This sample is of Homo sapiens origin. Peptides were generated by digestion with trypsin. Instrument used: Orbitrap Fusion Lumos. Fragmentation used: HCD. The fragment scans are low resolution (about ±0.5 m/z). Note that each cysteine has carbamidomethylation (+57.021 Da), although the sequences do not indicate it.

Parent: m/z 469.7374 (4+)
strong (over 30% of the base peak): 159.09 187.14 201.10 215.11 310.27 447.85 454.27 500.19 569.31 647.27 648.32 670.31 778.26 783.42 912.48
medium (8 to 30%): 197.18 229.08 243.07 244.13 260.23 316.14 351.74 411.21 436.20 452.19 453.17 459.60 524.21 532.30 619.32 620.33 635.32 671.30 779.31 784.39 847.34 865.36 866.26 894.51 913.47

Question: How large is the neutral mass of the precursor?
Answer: A neutral mass of 1874.920 Da follows from (m/z − 1.00728) × 4.

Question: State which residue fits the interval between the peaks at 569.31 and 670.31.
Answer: The gap equals 101.00 and corresponds to threonine (T), which has a residue mass of 101.05.

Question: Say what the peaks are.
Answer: y2 +IK = 260.23; y4 +GH = 454.27; y5 +D = 569.31; y6 +T = 670.31; y7 +L = 783.42; y8 +E = 912.48; y12^3 = 459.60; b2 +DL = 229.08; b4 +RD = 500.19; b5 +F = 647.27; b6 +M = 778.26; y2-NH3 = 243.07; y4-H2O = 436.20; b7-H2O = 847.34; a2 = 201.10; a5 = 619.32; b7 or b15^2 = 865.36; b5 13C = 648.32; y6 13C = 671.30; b6 13C = 779.31; y7 13C = 784.39; y8 13C = 913.47

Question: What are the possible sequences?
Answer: DLRDFMSVELTDGHIK
Est. probability: 99%

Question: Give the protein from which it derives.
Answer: Laminin subunit alpha-2 (LAMA2, P24043), residues 2384 to 2399.

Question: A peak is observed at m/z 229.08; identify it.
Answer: The peak at m/z 229.08 comes from b2, that is, the first 2 residues (DL), charge 1+.

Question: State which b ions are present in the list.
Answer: b2, b4, b5 and b6.